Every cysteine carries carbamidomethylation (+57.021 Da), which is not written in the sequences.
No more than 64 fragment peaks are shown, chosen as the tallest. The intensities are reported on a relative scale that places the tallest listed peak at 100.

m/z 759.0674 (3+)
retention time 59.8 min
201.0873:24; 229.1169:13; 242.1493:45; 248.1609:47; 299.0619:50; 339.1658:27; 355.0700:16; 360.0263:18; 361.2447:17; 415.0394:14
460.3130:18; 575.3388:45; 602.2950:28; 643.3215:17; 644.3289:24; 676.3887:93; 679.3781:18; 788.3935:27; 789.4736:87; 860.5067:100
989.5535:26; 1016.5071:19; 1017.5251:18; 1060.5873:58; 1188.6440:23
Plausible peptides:
1. LQSCLSVLDAGAAEALTDVITK [firm, 99%]
Formula: C97H167N25O35S; Calculated mass: 2274.1777 Da; Share of listed intensity explained: 79%; Backbone bonds with an ion: 14 of 21; Species: Nezara viridula; Residues the ladder does not order: L1-Q2, S3-L5, S6-V7, L8-D9, G11-A12, T21-K22
Identified fragments: y2 at 248.1609 | y3 at 361.2447 | y4 at 460.3130 | y5 at 575.3388 | y6 at 676.3887 | y7 at 789.4736 | y8 at 860.5067 | y9 at 989.5535 | y10 at 1060.5873 | y12 at 1188.6440 | y20^2 at 1017.5251 | b2 at 242.1493 | b5 at 602.2950 | b7 at 788.3935 | b9 at 1016.5071 | int(AE) at 201.0873 | int(LD) at 229.1169

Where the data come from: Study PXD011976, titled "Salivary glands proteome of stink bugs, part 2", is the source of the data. organism=Nezara viridula. Digestion protease: trypsin. Acquisition instrument: Q Exactive Plus.